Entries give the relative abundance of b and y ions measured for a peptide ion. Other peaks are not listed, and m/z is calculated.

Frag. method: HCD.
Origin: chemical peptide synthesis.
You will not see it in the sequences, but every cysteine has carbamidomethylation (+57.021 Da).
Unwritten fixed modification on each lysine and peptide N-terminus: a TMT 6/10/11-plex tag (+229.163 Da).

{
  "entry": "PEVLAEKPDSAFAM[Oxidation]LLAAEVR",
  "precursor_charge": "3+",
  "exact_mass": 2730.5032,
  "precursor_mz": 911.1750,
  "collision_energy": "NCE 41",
  "mass": [175.119,274.187,403.230,456.266,474.267,545.304,555.334,613.381,658.388,661.908,668.418,719.421,739.455,762.937,771.472,798.456,868.498,871.990,907.509],
  "intensity": [66,94,5,100,9,15,62,45,9,2,43,48,30,9,13,27,29,20,20],
  "ann": ["y_1","y_2","y_3","b_2","y_4","y_5","b_3","b_7++","y_6","b_8++","b_4","b_9++","b_5","b_10++","y_7","b_11++","b_6","b_12++","b_13++"]
}

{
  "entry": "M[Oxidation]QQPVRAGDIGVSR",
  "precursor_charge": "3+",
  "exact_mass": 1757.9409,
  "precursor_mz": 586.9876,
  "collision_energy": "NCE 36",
  "mass": [175.119,262.151,361.219,377.206,418.241,465.759,493.276,505.264,515.294,528.795,531.325,557.305,563.820,614.819,627.849,633.323,646.352,671.361,691.879,699.872,749.406,774.410,792.922,829.444],
  "intensity": [33,4,2,3,10,2,4,4,2,1,100,4,11,26,6,14,4,2,22,17,7,28,4,2],
  "ann": ["y_1","y_2","y_3","b_1","y_4","y_9++","b_6++","b_2","y_10++","b_7++","y_5","b_8++","y_11++","b_9++","y_12++","b_3","y_6","b_10++","y_13++","b_11++","b_12++","y_8","b_13++","b_5"]
}

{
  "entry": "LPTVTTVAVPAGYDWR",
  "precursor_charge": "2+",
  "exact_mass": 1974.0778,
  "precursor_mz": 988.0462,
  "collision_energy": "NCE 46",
  "mass": [175.119,343.254,361.198,440.307,476.225,541.355,640.423,741.471,842.518,864.400,941.587,1012.624,1034.505,1133.574],
  "intensity": [42,45,100,4,2,10,5,6,6,7,2,2,2,2],
  "ann": ["y_1","b_1","y_2","b_2","y_3","b_3","b_4","b_5","b_6","y_7","b_7","b_8","y_9","y_10"]
}

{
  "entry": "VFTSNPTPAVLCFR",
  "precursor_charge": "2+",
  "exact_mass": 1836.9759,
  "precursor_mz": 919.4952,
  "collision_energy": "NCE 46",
  "mass": [175.119,322.187,329.239,476.307,482.218,577.355,595.302,664.387,694.370,765.408,778.430,862.460,875.482,963.508,976.530,1060.561,1144.620,1174.604,1261.636,1362.683,1509.752],
  "intensity": [78,17,100,49,10,27,10,25,5,4,49,20,4,2,7,12,1,2,3,2,2],
  "ann": ["y_1","y_2","b_1","b_2","y_3","b_3","y_4","b_4","y_5","y_6","b_5","y_7","b_6","y_8","b_7","y_9","b_9","y_10","y_11","y_12","y_13"]
}

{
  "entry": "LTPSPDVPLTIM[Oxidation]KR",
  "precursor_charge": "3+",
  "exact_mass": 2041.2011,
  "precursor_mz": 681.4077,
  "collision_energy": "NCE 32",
  "mass": [175.119,343.254,444.302,552.344,601.878,628.387,707.918,799.961,840.466,850.484,939.535],
  "intensity": [18,36,55,27,100,18,9,36,64,18,18],
  "ann": ["y_1","b_1","b_2","y_7++","y_8++","b_4","y_10++","y_12++","b_6","y_13++","b_7"]
}